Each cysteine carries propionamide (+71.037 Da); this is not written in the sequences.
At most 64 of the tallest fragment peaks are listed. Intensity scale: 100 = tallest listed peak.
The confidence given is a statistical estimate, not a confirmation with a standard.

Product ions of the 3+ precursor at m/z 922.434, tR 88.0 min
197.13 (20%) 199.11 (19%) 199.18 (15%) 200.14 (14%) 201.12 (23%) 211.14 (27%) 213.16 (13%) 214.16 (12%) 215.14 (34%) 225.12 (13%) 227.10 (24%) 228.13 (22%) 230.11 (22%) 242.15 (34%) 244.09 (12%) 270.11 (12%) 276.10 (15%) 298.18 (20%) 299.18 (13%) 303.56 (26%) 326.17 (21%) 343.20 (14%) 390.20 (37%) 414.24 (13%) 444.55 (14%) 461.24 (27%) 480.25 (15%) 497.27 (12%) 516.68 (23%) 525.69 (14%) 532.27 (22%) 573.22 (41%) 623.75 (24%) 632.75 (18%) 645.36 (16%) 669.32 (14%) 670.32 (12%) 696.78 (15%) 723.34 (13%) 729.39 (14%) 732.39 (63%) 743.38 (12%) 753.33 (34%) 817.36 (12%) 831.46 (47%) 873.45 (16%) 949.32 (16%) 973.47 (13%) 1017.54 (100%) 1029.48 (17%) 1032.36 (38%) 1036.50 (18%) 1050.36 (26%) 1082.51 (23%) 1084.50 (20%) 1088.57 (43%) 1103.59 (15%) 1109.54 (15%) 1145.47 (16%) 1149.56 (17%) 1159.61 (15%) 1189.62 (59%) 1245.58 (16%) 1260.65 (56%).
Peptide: M[Oxidation]QDQDEDATLTQLATAWVSLAAGGEK [0.99]
Modifications: oxidation on M1
Theoretical neutral mass: 2764.2862 Da
Explained intensity: 41%
Bond coverage: 13 of 25
From protein: Coatomer subunit epsilon (COPE, Q28104)
Position in protein: 172-197
Species: Bos taurus
Order taken from the database: M1-Q2, D3-A8, L10-L13, G23-K26
Explained peaks:
244.09 → int(GGE)
276.10 → b2
343.20 → int(LTQ)
390.20 → y4
414.24 → int(TQLA)
461.24 → y5
532.27 → y6
645.36 → y7
732.39 → y8
831.46 → y9
949.32 → b8
1017.54 → y10
1032.36 → b9-H2O
1050.36 → b9
1088.57 → y11
1189.62 → y12
1260.65 → y13

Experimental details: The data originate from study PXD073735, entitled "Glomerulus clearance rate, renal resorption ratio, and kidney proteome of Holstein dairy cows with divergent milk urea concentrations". The origin of the sample is Bos taurus. Sample conditions: strain: German Holstein; material: kidney cortex and medulla; medium: total mixed ration, 15% crude protein. For digestion, trypsin was used. The mass spectrometer was Q Exactive HF.